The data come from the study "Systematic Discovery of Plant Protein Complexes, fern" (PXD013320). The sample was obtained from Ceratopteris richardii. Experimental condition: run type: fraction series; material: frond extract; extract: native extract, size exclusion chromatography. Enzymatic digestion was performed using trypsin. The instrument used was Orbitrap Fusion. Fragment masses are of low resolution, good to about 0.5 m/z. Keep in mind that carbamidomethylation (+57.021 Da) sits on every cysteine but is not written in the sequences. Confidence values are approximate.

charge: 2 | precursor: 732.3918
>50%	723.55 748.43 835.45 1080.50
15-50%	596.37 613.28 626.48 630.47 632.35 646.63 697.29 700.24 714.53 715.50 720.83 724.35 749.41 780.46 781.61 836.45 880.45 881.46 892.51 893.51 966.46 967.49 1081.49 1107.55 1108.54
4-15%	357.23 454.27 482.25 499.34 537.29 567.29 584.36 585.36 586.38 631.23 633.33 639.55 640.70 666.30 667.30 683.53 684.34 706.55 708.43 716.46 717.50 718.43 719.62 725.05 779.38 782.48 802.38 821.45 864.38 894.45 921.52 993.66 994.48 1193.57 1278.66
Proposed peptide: SVGINLTLEDFQK
Confidence in the match: confident
Formula: C65H106N16O22
Matched intensity: 19%
Cleavages seen: 7 of 12
Protein's organism: Ceratopteris richardii
Observed mass: 1462.769 Da
Order not fixed by the main ion series: S1-V2, G3-I4, D10-K13
Labelled peaks: 357.23 b4, 454.27 b5-NH3, 537.29 y4, 567.29 b6-NH3, 584.36 b6, 639.55 y11^2+, 666.30 y5, 723.55 prec-H2O^2+, 779.38 y6, 780.46 b8-H2O, 880.45 y7, 993.66 y8, 1107.55 y9